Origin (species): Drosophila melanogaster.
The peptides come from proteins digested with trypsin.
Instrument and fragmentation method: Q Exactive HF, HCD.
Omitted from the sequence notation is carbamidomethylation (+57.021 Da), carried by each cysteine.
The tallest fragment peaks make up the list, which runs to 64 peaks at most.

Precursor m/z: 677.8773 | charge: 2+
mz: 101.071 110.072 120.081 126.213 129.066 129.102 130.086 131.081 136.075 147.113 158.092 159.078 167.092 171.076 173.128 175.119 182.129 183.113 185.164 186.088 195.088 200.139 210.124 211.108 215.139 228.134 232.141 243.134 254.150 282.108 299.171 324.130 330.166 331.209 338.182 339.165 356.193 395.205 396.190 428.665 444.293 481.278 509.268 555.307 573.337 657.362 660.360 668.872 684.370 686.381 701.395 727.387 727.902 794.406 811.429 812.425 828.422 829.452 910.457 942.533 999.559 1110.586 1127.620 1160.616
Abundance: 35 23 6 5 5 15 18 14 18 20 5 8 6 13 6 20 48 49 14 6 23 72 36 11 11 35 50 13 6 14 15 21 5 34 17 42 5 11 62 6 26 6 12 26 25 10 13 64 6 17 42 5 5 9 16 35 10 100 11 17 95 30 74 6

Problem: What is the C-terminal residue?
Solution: Arginine (R).

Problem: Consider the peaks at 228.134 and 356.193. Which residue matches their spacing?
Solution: Delta = 128.059; match: glutamine (Q) (residue mass 128.059).

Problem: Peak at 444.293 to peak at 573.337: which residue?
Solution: They sit 129.044 apart, and that matches glutamate (E) (residue mass 129.043).

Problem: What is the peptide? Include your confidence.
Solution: {"QVQGIQQEIVGR": "firm, 99%"}

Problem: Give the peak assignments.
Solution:
175.119 y1
232.141 y2
331.209 y3
444.293 y4
573.337 y5
701.395 y6
829.452 y7
942.533 y8
999.559 y9
1127.620 y10
228.134 b2
356.193 b3
158.092 y1-NH3
684.370 y6-NH3
812.425 y7-NH3
1110.586 y10-NH3
555.307 y10-H2O^2
210.124 b2-H2O
211.108 b2-NH3
338.182 b3-H2O
339.165 b3-NH3
395.205 b4-H2O
396.190 b4-NH3
509.268 b5-NH3
101.071 a1
200.139 a2
668.872 parent-H2O^2
186.088 internal QG
215.139 internal EI-CO
243.134 internal EI
299.171 internal QGI